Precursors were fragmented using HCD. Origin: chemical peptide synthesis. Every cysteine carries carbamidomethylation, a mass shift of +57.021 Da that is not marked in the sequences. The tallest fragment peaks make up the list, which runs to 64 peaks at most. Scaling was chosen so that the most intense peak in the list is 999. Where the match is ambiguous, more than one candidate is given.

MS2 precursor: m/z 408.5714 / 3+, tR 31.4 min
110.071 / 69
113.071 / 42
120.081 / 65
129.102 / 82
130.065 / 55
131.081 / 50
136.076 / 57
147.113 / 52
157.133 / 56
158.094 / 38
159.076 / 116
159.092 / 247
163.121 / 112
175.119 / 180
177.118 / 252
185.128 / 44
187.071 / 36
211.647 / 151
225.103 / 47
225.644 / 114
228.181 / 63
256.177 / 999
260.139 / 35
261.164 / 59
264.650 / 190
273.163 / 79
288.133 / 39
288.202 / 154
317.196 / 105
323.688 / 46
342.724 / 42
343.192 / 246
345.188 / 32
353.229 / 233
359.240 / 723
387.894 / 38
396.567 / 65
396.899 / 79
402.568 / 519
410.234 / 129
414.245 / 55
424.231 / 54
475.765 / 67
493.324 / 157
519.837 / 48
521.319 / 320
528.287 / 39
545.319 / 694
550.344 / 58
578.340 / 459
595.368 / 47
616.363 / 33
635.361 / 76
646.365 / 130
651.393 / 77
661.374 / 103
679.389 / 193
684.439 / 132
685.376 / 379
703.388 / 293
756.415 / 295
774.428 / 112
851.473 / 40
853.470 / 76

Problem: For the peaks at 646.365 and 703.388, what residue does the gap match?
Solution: For a gap of 57.023, the match is glycine (G), with residue mass 57.021.

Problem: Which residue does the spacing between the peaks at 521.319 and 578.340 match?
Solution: Gap of 57.021 observed, consistent with residue mass 57.021 for glycine (G).

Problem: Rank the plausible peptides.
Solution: RVPPAGTWALR
How sure: almost certain
Alternative assignments: none

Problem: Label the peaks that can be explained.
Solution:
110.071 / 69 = unknown
113.071 / 42 = unknown
120.081 / 65 = b2-NH3++
129.102 / 82 = unknown
130.065 / 55 = unknown
131.081 / 50 = int(GT-CO)
136.076 / 57 = unknown
147.113 / 52 = unknown
157.133 / 56 = int(AL-CO)
158.094 / 38 = y1-NH3+
159.076 / 116 = int(GT)
159.092 / 247 = immonium W
163.121 / 112 = unknown
175.119 / 180 = y1+
177.118 / 252 = b3++
185.128 / 44 = int(AL)
187.071 / 36 = unknown
211.647 / 151 = unknown
225.103 / 47 = unknown
225.644 / 114 = b4++
228.181 / 63 = a2+
256.177 / 999 = b2+
260.139 / 35 = int(TW-CO)
261.164 / 59 = b5++
264.650 / 190 = y4-NH3++
273.163 / 79 = y4++
288.133 / 39 = int(TW)
288.202 / 154 = y2+
317.196 / 105 = unknown
323.688 / 46 = y5++
342.724 / 42 = unknown
343.192 / 246 = y6-H2O++
345.188 / 32 = unknown
353.229 / 233 = b3+
359.240 / 723 = y3+
387.894 / 38 = unknown
396.567 / 65 = unknown
396.899 / 79 = unknown
402.568 / 519 = precursor-H2O+++
410.234 / 129 = unknown
414.245 / 55 = unknown
424.231 / 54 = b8-H2O++
475.765 / 67 = y9-H2O++
493.324 / 157 = a5+
519.837 / 48 = unknown
521.319 / 320 = b5+
528.287 / 39 = y4-NH3+
545.319 / 694 = y4+
550.344 / 58 = a6+
578.340 / 459 = b6+
595.368 / 47 = unknown
616.363 / 33 = unknown
635.361 / 76 = unknown
646.365 / 130 = y5+
651.393 / 77 = a7+
661.374 / 103 = b7-H2O+
679.389 / 193 = b7+
684.439 / 132 = unknown
685.376 / 379 = y6-H2O+
703.388 / 293 = y6+
756.415 / 295 = y7-H2O+
774.428 / 112 = y7+
851.473 / 40 = unknown
853.470 / 76 = y8-H2O+

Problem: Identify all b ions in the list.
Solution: b2, b3, b4, b5, b6 and b7.

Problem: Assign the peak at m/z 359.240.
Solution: Peak m/z 359.240 -> y3+: the last 3 residues (ALR), charge 1+.